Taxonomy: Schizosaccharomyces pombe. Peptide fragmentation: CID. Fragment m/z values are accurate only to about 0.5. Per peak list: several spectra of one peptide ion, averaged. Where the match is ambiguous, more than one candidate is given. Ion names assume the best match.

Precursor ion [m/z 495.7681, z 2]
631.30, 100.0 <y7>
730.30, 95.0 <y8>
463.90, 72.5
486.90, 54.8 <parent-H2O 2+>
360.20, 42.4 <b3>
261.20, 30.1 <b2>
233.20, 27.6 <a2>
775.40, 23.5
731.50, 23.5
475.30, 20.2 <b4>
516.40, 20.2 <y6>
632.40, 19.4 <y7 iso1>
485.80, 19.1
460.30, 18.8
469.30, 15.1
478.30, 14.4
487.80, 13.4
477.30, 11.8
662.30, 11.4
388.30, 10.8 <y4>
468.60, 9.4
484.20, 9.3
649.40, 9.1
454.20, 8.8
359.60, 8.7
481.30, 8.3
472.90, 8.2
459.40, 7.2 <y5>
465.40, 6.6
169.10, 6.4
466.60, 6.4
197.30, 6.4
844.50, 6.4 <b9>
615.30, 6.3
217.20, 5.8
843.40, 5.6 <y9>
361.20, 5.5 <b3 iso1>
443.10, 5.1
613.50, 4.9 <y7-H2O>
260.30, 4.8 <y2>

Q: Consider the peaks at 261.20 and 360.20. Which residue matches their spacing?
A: The two peaks differ by 99.00; this matches valine (V), residue mass 99.07.

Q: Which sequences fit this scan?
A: M(ox)LVDGAGAIK (99%)

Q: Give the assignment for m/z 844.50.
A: Ion: b9. m/z: 844.50. Corresponds to the first 9 residues (MLVDGAGAI), charge 1+.

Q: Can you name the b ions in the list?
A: b2, b3, b4 and b9.

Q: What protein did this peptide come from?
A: T-complex protein 1 subunit zeta (cct6, O94515), residues 44 to 53.

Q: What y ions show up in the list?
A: y2, y4, y5, y6, y7, y8 and y9.